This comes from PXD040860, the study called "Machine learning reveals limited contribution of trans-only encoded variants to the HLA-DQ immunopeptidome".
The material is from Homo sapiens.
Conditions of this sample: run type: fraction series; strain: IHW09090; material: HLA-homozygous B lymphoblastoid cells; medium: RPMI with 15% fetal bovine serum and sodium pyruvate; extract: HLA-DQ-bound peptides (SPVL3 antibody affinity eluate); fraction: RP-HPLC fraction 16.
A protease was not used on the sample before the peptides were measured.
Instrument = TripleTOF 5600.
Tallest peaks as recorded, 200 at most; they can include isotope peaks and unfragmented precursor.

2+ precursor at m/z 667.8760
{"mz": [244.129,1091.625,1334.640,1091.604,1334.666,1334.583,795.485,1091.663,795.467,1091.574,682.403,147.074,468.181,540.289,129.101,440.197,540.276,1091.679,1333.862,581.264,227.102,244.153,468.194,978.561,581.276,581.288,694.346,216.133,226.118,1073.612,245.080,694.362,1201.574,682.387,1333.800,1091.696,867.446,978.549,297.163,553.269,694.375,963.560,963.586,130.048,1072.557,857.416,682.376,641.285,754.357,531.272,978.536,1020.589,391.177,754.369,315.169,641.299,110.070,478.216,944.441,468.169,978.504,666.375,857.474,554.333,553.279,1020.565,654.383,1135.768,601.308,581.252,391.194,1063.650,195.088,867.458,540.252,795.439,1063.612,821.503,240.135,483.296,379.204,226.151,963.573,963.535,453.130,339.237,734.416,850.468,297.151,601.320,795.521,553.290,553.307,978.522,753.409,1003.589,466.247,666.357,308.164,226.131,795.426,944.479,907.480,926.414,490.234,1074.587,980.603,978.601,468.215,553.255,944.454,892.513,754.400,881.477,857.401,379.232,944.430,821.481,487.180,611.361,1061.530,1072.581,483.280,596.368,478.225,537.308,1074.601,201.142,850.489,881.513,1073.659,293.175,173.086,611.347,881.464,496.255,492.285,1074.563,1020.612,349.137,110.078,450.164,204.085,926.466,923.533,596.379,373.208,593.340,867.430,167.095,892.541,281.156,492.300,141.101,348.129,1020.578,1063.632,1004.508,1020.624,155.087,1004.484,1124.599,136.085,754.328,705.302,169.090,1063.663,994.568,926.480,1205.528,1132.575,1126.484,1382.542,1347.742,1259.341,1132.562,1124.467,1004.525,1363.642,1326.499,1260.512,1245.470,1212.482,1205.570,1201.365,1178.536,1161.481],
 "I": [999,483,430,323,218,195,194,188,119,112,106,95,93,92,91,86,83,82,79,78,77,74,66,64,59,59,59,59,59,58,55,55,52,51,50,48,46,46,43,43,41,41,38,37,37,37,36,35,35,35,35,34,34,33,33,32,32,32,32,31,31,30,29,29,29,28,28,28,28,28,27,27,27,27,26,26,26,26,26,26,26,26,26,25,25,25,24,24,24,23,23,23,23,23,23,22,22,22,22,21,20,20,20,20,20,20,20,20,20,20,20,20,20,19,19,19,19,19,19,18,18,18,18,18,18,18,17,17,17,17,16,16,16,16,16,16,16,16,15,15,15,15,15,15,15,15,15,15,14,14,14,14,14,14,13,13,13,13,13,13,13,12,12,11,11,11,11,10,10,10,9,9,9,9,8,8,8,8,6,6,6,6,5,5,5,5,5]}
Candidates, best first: {"IPKGSIAQPAGAPQ": "99%"}
Modifications: none
Monoisotopic mass: 1333.7354 Da
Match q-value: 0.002
Matched peaks:
y2 244.13
b12 1091.63
b8 795.47
y1 147.07
y6 540.28
y2-NH3 227.10
y2-H2O 226.12
b12-H2O 1073.61
b10 963.56
y1-NH3 130.05
b11 1020.59
y3 315.17
y11-H2O 978.50
int(PKGSIA) 554.33
b5 483.30
b3 339.24
b12-NH3 1074.59
b9 892.51
b4-NH3 379.23
b12-H2O++ 537.31
b6 596.38
y12 1124.60